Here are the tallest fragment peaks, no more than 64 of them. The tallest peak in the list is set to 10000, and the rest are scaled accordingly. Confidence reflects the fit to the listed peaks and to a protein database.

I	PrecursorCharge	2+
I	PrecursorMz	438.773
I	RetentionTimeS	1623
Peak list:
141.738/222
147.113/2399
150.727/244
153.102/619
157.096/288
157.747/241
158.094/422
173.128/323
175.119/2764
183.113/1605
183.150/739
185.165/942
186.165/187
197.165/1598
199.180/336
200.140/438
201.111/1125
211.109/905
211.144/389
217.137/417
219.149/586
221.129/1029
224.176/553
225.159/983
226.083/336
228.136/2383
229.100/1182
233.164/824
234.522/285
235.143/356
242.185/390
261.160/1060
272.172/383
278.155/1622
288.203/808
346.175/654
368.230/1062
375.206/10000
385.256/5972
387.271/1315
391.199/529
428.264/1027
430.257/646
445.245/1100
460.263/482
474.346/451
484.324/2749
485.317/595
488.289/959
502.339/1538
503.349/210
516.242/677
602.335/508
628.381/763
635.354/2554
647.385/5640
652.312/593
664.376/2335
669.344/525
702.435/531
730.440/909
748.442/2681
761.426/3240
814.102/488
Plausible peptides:
1. KLFIPMK 99%
Mods: none; Theoretical neutral mass: 875.5303 Da; Intensity explained: 37%; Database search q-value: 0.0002; Residues whose order the peaks leave open: none
Matched peaks:
y3 375.206
b4-18 484.324
y6 748.442
y5 635.354
y1 147.113
y2 278.155
b4 502.339
b2-17 225.159
y4 488.289
b6 730.440
prec-17^2+ 430.257
b4-17 485.317
b2-18 224.176
a6 702.435
a4 474.346
b2 242.185
Probable co-eluting peptide: LNYVPIR/2 at m/z 437.76, with y1 175.119, b2 228.136, y2 288.203, y3 385.256, b3 391.199, y5 647.385, y6 761.426

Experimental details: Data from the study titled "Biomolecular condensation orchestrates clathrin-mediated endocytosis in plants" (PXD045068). Biological source: Arabidopsis thaliana. PSB-D Arabidopsis cell suspension cultures expressing AtEH1-linker-TurboID; biotinylated proteins streptavidin-enriched and digested; LC-MS/MS on Q Exactive; Mascot search; enrichment scored against unrelated-bait TurboID datasets. Conditions of this sample: strain: PSB-D; material: cell suspension culture. Digested with trypsin. Instrument = Q Exactive.